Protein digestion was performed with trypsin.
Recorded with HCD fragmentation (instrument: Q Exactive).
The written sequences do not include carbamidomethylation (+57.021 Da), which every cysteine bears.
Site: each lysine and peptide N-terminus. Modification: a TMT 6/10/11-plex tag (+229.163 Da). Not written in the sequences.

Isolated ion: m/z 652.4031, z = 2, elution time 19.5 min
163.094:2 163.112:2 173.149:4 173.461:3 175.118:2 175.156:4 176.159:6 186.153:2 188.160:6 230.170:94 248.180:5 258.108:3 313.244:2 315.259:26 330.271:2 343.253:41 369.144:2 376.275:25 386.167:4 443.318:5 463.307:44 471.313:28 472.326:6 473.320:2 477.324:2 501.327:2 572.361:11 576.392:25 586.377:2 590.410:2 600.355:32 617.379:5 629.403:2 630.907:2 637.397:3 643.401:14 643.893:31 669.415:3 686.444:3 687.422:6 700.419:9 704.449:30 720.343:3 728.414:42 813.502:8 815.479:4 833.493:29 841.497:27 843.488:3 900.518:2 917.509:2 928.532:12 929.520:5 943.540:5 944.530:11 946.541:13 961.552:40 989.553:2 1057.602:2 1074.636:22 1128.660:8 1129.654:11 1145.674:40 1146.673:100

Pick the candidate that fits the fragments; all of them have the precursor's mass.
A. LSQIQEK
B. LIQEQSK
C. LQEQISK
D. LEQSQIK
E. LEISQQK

Option C: LQEQISK. Matched fragment ions of the b and y series: 4 for A, 6 for B, 12 for C, 6 for D and 4 for E.

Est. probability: 0.95
Peak assignments:
230.170  cleaved tag
258.108  int. QE
315.259  a1
343.253  b1
376.275  y1
386.167  int. QEQ
443.318  a2
463.307  y2
471.313  b2
572.361  a3
576.392  y3
600.355  b3
643.401  parent-H2O++
643.893  parent-NH3++
686.444  y4-H2O
687.422  y4-NH3
700.419  a4
704.449  y4
728.414  b4
813.502  a5
815.479  y5-H2O
833.493  y5
841.497  b5
928.532  b6
943.540  y6-H2O
944.530  y6-NH3
961.552  y6